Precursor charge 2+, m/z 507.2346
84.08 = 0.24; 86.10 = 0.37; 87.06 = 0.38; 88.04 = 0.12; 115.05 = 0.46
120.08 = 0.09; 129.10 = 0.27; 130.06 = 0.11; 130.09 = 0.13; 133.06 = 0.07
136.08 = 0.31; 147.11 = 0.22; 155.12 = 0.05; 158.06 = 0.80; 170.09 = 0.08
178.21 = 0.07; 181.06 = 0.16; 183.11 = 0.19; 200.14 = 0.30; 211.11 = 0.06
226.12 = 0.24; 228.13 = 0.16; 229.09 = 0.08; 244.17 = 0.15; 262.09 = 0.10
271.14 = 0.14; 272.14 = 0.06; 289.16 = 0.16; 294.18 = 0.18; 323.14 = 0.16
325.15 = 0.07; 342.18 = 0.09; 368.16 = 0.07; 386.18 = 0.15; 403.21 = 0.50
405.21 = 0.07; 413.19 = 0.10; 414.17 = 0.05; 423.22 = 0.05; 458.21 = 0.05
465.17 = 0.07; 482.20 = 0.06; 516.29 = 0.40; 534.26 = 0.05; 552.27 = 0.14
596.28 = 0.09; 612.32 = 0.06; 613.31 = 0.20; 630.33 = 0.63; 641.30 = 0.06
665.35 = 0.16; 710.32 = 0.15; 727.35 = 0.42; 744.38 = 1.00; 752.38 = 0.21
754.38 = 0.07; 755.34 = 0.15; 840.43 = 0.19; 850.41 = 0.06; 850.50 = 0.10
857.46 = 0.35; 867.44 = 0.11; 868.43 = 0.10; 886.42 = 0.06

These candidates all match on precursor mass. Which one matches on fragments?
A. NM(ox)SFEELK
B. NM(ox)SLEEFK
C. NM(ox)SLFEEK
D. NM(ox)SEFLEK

Answer: B, NM(ox)SLEEFK.

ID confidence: very strong
Peaks accounted for:
| m/z | ion |
|---|---|
| 147.11 | y(1) |
| 294.18 | y(2) |
| 423.22 | y(3) |
| 552.27 | y(4) |
| 665.35 | y(5) |
| 752.38 | y(6) |
| 262.09 | b(2) |
| 129.10 | y(1)-H2O |
| 130.09 | y(1)-NH3 |
| 405.21 | y(3)-H2O |
| 534.26 | y(4)-H2O |
| 87.06 | a(1) |
| 84.08 | K-NH3 immonium |
| 86.10 | L/I immonium |
| 120.08 | F immonium |